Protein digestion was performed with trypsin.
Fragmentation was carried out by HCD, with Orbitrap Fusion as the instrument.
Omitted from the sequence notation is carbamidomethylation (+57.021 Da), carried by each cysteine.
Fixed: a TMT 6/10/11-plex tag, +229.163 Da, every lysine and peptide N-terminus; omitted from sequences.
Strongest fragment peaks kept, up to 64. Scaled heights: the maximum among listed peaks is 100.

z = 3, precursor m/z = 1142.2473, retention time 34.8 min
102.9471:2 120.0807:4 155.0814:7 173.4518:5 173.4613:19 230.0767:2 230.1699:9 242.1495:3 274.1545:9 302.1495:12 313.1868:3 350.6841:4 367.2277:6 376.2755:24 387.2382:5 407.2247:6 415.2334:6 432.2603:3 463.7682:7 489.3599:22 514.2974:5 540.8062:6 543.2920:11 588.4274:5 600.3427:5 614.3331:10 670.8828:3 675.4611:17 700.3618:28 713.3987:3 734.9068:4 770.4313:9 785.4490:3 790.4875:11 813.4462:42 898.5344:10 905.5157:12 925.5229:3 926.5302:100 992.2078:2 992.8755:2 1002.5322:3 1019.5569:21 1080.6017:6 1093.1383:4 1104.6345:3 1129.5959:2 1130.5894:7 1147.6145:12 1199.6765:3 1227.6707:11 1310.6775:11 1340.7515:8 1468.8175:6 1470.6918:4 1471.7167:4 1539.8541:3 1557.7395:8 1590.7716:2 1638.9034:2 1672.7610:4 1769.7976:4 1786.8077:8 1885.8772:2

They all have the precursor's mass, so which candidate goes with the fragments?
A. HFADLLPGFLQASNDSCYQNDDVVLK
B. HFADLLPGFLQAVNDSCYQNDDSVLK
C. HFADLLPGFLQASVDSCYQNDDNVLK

HFADLLPGFLQAVNDSCYQNDDSVLK, choice B. Matching the b and y ions to the spectrum gives 22 for A, 31 for B and 22 for C.

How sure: confident, 99%
Labelled peaks: 120.0807 (imm. F), 155.0814 (internal PG), 230.0767 (internal ND), 230.1699 (cleaved tag), 242.1495 (internal LQ), 302.1495 (internal PGF), 313.1868 (internal LQA), 350.6841 (b4^2+), 367.2277 (b1), 376.2755 (y1), 387.2382 (y5-NH3^2+), 407.2247 (b5^2+), 415.2334 (internal LPGF), 463.7682 (b6^2+), 489.3599 (y2), 514.2974 (b2), 540.8062 (b8^2+), 543.2920 (internal PGFLQ), 588.4274 (y3), 614.3331 (b9^2+), 670.8828 (b10^2+), 675.4611 (y4), 700.3618 (b4), 734.9068 (b11^2+), 770.4313 (b12^2+), 785.4490 (a5), 790.4875 (y5), 813.4462 (b5), 898.5344 (a6), 905.5157 (y6), 926.5302 (b6), 1002.5322 (y7-NH3), 1019.5569 (y7), 1080.6017 (b8), 1129.5959 (y8-H2O), 1130.5894 (y8-NH3), 1147.6145 (y8), 1199.6765 (a9), 1227.6707 (b9), 1310.6775 (y9), 1340.7515 (b10), 1468.8175 (b11), 1539.8541 (b12), 1557.7395 (y11), 1672.7610 (y12), 1769.7976 (y13-NH3), 1786.8077 (y13), 1885.8772 (y14)